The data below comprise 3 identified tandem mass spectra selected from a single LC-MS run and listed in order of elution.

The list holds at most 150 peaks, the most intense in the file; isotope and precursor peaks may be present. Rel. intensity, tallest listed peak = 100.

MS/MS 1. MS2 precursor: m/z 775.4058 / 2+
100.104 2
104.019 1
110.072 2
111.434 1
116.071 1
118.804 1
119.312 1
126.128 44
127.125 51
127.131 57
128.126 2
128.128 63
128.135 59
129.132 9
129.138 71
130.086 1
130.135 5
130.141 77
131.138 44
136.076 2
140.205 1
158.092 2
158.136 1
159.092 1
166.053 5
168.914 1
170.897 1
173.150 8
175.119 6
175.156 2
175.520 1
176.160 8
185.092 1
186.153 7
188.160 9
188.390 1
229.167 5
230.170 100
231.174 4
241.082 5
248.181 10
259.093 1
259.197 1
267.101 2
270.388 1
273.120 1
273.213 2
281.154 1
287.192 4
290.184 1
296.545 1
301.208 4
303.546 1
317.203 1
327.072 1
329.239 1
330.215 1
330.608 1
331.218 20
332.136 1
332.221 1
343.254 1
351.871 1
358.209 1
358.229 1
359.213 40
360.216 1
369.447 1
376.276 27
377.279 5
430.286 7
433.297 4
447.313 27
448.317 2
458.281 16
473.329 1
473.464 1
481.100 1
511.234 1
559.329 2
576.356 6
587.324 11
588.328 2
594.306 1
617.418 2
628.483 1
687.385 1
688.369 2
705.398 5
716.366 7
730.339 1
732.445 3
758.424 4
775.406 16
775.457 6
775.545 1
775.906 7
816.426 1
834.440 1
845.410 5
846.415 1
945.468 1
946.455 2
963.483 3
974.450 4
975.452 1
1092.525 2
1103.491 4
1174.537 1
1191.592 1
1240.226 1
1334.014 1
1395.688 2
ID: [+229.1629]-EVEEEEEAK[+229.1629] (confidence 0.99)
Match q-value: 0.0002
Order not fixed by the main ion series: none
Identified fragments: 376.276 = y1; 447.313 = y2; 576.356 = y3; 705.398 = y4; 834.440 = y5; 963.483 = y6; 1092.525 = y7; 1191.592 = y8; 359.213 = b1; 458.281 = b2; 587.324 = b3; 716.366 = b4; 845.410 = b5; 974.450 = b6; 1103.491 = b7; 1174.537 = b8; 687.385 = y4-H2O; 688.369 = y4-NH3; 816.426 = y5-H2O; 945.468 = y6-H2O; 946.455 = y6-NH3; 331.218 = a1; 430.286 = a2; 559.329 = a3; 775.406 = p²⁺; 241.082 = int. EE-H2O; 259.093 = int. EE; 230.170 = whole tag; 126.128 = reporter; 127.125 = reporter; 127.131 = reporter; 128.126 = reporter; 128.128 = reporter; 128.135 = reporter; 129.132 = reporter; 129.138 = reporter; 130.135 = reporter; 130.141 = reporter; 131.138 = reporter; 231.174 = whole tag 13C; 332.221 = a1 13C; 360.216 = b1 13C; 377.279 = y1 13C; 448.317 = y2 13C; 588.328 = b3 13C; 775.906 = p²⁺ 13C; 846.415 = b5 13C; 975.452 = b6 13C

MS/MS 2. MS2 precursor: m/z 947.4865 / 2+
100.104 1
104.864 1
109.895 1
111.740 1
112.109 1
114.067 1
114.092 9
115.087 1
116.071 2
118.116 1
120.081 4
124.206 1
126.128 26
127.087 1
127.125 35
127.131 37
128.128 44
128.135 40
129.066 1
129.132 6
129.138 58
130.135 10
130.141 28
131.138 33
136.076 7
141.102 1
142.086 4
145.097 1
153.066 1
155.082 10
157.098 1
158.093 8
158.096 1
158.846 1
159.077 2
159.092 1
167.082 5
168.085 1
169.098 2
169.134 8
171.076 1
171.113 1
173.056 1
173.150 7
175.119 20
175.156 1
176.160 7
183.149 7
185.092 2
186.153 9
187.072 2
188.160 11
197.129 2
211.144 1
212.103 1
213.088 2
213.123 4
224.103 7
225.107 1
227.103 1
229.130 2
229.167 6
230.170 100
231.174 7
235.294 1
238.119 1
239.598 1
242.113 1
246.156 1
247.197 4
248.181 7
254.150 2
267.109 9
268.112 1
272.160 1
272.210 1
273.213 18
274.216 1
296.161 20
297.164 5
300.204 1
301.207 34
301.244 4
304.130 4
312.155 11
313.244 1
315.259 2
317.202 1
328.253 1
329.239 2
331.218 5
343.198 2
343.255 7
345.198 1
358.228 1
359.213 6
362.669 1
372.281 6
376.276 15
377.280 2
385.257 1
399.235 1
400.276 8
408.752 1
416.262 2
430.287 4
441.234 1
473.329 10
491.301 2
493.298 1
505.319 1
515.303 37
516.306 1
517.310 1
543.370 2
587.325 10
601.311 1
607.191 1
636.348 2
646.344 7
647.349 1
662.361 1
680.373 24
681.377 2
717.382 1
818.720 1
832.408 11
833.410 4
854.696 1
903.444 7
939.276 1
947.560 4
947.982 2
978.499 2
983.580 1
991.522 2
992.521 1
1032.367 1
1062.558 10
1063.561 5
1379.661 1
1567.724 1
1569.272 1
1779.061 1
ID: [+229.1629]-AVDMADAPVDYTGLAR (confidence 0.99)
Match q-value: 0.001
Order not fixed by the main ion series: P8-D10, Y11-T12, G13-L14
Identified fragments: 175.119 = y1; 246.156 = y2; 416.262 = y4; 680.373 = y6; 991.522 = y9; 1062.558 = y10; 1379.661 = y13; 301.207 = b1; 400.276 = b2; 515.303 = b3; 646.344 = b4; 717.382 = b5; 832.408 = b6; 903.444 = b7; 158.093 = y1-NH3; 229.130 = y2-NH3; 399.235 = y4-NH3; 662.361 = y6-H2O; 273.213 = a1; 372.281 = a2; 254.150 = int. TGL-H2O; 272.160 = int. TGL; 312.155 = int. PVD; 343.198 = int. TGLA; 136.076 = immonium Y; 230.170 = whole tag; 126.128 = reporter; 127.125 = reporter; 127.131 = reporter; 128.128 = reporter; 128.135 = reporter; 129.132 = reporter; 129.138 = reporter; 130.135 = reporter; 130.141 = reporter; 131.138 = reporter; 231.174 = whole tag 13C; 274.216 = a1 13C; 516.306 = b3 13C; 647.349 = b4 13C; 681.377 = y6 13C; 833.410 = b6 13C; 992.521 = y9 13C; 1063.561 = y10 13C

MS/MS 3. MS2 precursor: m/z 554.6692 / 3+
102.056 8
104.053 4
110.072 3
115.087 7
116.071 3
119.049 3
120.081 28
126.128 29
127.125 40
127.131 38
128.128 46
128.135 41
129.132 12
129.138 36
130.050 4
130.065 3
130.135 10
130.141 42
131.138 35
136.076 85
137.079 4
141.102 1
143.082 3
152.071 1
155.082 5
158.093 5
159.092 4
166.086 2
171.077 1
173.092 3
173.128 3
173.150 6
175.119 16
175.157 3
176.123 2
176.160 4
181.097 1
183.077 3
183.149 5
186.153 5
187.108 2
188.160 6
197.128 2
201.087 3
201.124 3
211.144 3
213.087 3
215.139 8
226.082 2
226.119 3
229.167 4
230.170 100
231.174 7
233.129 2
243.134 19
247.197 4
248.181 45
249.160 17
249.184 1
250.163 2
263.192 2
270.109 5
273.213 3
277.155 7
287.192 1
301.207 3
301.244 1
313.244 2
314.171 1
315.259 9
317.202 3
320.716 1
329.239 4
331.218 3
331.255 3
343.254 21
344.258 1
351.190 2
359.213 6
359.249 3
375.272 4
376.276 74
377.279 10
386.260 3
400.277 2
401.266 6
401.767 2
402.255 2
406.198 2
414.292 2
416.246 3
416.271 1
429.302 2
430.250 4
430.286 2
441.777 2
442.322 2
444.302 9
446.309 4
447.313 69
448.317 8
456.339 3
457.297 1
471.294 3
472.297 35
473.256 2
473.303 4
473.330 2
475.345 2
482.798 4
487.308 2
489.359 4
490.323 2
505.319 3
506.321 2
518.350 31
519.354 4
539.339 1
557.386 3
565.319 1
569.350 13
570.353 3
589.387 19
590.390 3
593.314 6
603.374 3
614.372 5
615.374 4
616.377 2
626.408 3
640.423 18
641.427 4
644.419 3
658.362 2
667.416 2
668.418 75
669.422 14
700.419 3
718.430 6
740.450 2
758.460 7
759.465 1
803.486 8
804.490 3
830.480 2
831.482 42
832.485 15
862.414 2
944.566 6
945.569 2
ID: [+229.1629]-LEPVYLEAAAK[+229.1629] (confidence 0.99)
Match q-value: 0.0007
Order not fixed by the main ion series: none
Identified fragments: 376.276 = y1; 447.313 = y2; 518.350 = y3; 589.387 = y4; 718.430 = y5; 343.254 = b1; 472.297 = b2; 569.350 = b3; 668.418 = b4; 831.482 = b5; 944.566 = b6; 359.249 = y1-NH3; 429.302 = y2-H2O; 430.286 = y2-NH3; 700.419 = y5-H2O; 315.259 = a1; 444.302 = a2; 640.423 = a4; 803.486 = a5; 115.087 = int. AA-CO; 143.082 = int. AA; 173.092 = int. EA-CO; 183.077 = int. EA-H2O; 197.128 = int. PV; 201.087 = int. EA; 215.139 = int. LE-CO; 243.134 = int. LE; 249.160 = int. YL-CO; 277.155 = int. YL; 314.171 = int. LEA; 406.198 = int. YLE; 102.056 = immonium E; 136.076 = immonium Y; 230.170 = whole tag; 126.128 = reporter; 127.125 = reporter; 127.131 = reporter; 128.128 = reporter; 128.135 = reporter; 129.132 = reporter; 129.138 = reporter; 130.135 = reporter; 130.141 = reporter; 131.138 = reporter; 137.079 = immonium Y 13C; 231.174 = whole tag 13C; 250.163 = int. YL-CO 13C; 344.258 = b1 13C; 377.279 = y1 13C; 448.317 = y2 13C; 473.303 = b2 13C; 519.354 = y3 13C; 570.353 = b3 13C; 590.390 = y4 13C; 641.427 = a4 13C; 669.422 = b4 13C; 804.490 = a5 13C; 832.485 = b5 13C; 945.569 = b6 13C

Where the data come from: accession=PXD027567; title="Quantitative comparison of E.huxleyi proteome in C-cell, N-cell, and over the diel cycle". Biological source: Emiliania huxleyi. Proteins were digested with trypsin. The instrument in this experiment was Q Exactive HF; ions were fragmented by HCD.